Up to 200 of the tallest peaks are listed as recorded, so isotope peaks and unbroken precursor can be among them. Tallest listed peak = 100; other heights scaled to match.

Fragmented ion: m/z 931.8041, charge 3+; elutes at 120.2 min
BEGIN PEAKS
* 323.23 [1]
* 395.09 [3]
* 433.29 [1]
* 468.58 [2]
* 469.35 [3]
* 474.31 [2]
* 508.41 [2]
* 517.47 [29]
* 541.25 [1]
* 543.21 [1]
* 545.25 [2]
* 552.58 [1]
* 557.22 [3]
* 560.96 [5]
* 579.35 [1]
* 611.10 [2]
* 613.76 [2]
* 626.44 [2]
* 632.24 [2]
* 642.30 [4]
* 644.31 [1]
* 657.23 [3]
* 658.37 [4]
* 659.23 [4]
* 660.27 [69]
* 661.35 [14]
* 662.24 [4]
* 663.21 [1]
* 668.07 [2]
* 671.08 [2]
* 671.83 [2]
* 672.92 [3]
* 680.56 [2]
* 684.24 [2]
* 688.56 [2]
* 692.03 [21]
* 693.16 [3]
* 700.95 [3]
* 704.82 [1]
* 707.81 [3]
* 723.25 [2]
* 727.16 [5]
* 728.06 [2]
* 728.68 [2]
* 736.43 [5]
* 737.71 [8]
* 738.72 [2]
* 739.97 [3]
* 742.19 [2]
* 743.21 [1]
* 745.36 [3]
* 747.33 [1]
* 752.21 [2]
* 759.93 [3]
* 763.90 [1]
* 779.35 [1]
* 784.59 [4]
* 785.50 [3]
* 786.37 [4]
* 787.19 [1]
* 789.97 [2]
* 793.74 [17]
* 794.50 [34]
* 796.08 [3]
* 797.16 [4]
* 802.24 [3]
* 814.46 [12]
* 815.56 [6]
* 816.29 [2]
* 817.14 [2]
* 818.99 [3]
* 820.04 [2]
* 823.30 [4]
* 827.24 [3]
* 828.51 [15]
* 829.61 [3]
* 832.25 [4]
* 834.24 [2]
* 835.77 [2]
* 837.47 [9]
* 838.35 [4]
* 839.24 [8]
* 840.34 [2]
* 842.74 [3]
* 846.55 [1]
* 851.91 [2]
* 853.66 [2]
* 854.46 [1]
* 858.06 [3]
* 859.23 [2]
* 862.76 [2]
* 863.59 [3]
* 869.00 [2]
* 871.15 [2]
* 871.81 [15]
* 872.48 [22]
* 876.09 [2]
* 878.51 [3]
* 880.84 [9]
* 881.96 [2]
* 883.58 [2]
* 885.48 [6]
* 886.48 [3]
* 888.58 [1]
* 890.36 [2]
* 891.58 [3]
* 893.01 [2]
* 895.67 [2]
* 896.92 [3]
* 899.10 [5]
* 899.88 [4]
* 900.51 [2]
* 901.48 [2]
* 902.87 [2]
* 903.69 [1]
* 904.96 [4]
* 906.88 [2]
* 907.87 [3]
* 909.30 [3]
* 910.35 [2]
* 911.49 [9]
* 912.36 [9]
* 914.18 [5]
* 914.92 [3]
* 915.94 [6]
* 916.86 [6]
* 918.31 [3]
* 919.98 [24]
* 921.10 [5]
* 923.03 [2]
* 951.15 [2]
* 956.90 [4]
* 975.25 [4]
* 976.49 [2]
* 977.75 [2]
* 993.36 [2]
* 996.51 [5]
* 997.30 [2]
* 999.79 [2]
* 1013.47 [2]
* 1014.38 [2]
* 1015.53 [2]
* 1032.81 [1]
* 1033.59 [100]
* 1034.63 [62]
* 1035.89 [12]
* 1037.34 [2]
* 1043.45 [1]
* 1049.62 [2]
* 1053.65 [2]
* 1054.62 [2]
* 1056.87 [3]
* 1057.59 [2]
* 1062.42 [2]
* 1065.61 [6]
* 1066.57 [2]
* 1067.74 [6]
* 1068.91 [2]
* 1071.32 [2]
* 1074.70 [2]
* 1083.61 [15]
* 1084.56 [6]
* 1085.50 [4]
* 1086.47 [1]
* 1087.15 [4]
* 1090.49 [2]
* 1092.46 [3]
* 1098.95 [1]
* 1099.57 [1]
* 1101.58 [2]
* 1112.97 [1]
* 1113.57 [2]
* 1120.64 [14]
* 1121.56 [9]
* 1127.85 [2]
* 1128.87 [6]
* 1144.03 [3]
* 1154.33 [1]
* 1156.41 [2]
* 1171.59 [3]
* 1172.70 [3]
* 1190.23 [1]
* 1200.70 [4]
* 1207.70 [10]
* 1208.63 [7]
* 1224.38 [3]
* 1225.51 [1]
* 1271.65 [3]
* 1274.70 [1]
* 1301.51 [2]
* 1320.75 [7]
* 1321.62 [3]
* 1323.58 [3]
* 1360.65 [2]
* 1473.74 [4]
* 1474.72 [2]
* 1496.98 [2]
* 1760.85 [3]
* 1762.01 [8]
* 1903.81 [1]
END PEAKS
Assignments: 517.47 y9²⁺, 660.27 b4, 661.35 b4 13C, 737.71 b12²⁺, 793.74 b13²⁺, 828.51 b6, 829.61 b6 13C, 837.47 b14²⁺, 880.84 b15²⁺, 911.49 b7-H2O, 1033.59 y9, 1034.63 y9 13C, 1067.74 y20²⁺, 1113.57 b9, 1120.64 y10, 1121.56 y10 13C, 1200.70 b10, 1207.70 y11, 1208.63 y11 13C, 1320.75 y12, 1321.62 y12 13C, 1360.65 b11, 1473.74 b12, 1474.72 b12 13C, 1760.85 b15
Shortlist: {"[TMT6plex]-EDSVPATPSSC[Carbamidomethyl]IISSPPPAYIYGR": 0.90}
Modifications: a TMT 6/10/11-plex tag on the N-terminus and carbamidomethylation on C11 | Intensity explained: 41% | Bonds covered: 9 of 23 | From protein: Uncharacterized protein (PAPYR_2284, A0ABQ8USD0) | Protein positions: 7-30 | Organism: Paratrimastix pyriformis | Precursor neutral mass: 2792.390 Da

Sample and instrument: The specimen is from Paratrimastix pyriformis. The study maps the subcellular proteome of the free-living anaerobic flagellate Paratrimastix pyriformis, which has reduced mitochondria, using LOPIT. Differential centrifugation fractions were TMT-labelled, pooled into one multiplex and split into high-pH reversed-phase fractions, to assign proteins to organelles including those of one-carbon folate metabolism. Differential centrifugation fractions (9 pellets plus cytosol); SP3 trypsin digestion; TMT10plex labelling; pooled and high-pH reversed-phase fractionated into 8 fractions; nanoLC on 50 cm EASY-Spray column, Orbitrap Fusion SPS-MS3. Recorded for this sample: material: cells; tmt channels: differential centrifugation subcellular fractions (LOPIT). Proteolysis: trypsin. Setup: Orbitrap Fusion, CID. The fragment scans are low resolution (about ±0.5 m/z).